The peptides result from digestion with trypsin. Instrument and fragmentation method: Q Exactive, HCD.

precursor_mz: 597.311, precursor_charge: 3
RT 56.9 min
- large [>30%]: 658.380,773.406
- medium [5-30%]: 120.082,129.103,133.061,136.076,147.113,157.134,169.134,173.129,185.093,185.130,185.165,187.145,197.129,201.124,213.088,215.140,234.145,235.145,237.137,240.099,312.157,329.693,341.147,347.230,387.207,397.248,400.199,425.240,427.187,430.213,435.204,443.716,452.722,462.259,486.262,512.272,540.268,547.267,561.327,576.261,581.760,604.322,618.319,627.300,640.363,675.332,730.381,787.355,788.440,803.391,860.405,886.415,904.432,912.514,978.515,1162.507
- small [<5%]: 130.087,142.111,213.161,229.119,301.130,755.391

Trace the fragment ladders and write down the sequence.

The precursor ion (m/z 597.311, charge 3+) has a neutral mass of 1788.911 Da.

The y ladder begins at 19.018 (water plus a proton) and is read from the C-terminus:
y1 147.113: +128.095 = K
y2 234.145: +87.032 = S
y3 347.230: +113.085 = L/I
y4 462.259: +115.029 = D
y5 561.327: +99.068 = V
y6 658.380: +97.053 = P
y7 773.406: +115.026 = D
Last y ion to MH+: 1016.51 = unidentified residues

b series, N-terminal residue first, counted from a proton (1.007):
b? 400.199: +399.192 = unidentified residues
b? 547.267: +147.068 = F
b? 675.332: +128.065 = Q
b? 803.391: +128.059 = Q
b? 904.432: +101.041 = T

Between the cleavages of b 904.432 and y 773.406, by the precursor mass: 113.09 = L/I

Putting the steps together: <399.192>FQQTLDPVDLSK. This is not a full sequence. L = Leu or Ile.

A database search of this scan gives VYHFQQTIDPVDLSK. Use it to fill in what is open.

The gap of 399.192 is VYH, calculated 399.191.
Peptide mass: 1788.905 Da (calculated).

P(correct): 99%
Peaks accounted for: {"120.082": "immonium F", "129.103": "y1-H2O", "130.087": "y1-NH3", "136.076": "immonium Y", "147.113": "y1", "169.134": "int(PV-CO)", "173.129": "int(LS-CO)", "185.093": "int(DP-CO)", "187.145": "int(TI-CO)", "197.129": "int(PV)", "201.124": "int(LS)", "213.088": "int(DP)", "215.140": "int(TI)", "229.119": "int(ID)", "234.145": "y2", "235.145": "a2", "301.130": "int(YH)", "312.157": "int(DPV)", "329.693": "y6 2+", "347.230": "y3", "387.207": "y7 2+", "400.199": "b3", "425.240": "int(IDPV)", "427.187": "int(DPVD)", "443.716": "b7-H2O 2+", "452.722": "b7 2+", "462.259": "y4", "512.272": "int(PVDLS)", "547.267": "b4", "561.327": "y5", "576.261": "int(YHFQ)", "640.363": "y6-H2O", "658.380": "y6", "675.332": "b5", "755.391": "y7-H2O", "773.406": "y7", "803.391": "b6", "904.432": "b7"}